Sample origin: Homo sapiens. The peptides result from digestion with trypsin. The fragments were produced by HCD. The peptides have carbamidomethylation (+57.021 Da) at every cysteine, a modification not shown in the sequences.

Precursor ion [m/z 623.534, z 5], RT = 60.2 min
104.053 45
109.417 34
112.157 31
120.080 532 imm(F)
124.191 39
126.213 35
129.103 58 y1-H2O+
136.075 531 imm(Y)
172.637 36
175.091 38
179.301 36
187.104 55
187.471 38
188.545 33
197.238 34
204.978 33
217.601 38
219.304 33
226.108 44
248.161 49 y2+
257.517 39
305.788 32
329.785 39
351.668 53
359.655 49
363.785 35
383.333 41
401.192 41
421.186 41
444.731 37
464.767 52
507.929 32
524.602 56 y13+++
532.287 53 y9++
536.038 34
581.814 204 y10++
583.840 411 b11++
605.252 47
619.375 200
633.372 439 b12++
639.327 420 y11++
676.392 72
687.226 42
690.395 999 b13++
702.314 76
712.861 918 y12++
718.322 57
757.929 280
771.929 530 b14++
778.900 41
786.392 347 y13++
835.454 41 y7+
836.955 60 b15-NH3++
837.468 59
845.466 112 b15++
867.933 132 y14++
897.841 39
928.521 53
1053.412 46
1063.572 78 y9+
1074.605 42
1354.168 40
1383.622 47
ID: VLRARQQTVGGVNYFFDVEVGRTICTK
Confidence in the match: probable
Other contenders: none close
PTMs: only the fixed ones
Theoretical neutral mass: 3112.6240 Da
Explained intensity: 72%
Observed mass: 3112.634 Da
Order not fixed by the main ion series: V1-G11, E19-V20, G21-C25, T26-K27